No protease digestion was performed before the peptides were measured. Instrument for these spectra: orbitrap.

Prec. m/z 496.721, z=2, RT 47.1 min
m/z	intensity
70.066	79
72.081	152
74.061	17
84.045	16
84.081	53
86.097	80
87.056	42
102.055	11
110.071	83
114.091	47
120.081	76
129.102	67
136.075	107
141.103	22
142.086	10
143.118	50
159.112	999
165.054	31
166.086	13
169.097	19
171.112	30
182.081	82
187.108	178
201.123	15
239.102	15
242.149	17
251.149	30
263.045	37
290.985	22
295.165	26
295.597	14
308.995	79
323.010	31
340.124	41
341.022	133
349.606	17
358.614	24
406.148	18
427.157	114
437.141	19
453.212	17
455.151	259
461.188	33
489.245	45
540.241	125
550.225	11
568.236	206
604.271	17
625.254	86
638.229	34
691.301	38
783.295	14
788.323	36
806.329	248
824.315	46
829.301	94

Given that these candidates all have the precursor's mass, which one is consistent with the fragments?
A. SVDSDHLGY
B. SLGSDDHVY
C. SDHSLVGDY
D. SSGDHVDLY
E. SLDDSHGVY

A, namely SVDSDHLGY. How many b and y ions match? 7 for A, 3 for B, 5 for C, 3 for D and 3 for E.

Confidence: 99%
Interpreted peaks: a2 159.112, int. DSDH 455.151, y7 806.329, b2 187.108, imm V 72.081, imm Y 136.075, imm H 110.071, y1 182.081, imm L/I 86.097, int. LG-CO 143.118, y4 489.245, int. SDH 340.124, y6 691.301, y7-H2O 788.323, int. LG 171.112, int. HL 251.149, b2-H2O 169.097, int. SDHL 453.212, y5 604.271, y2 239.102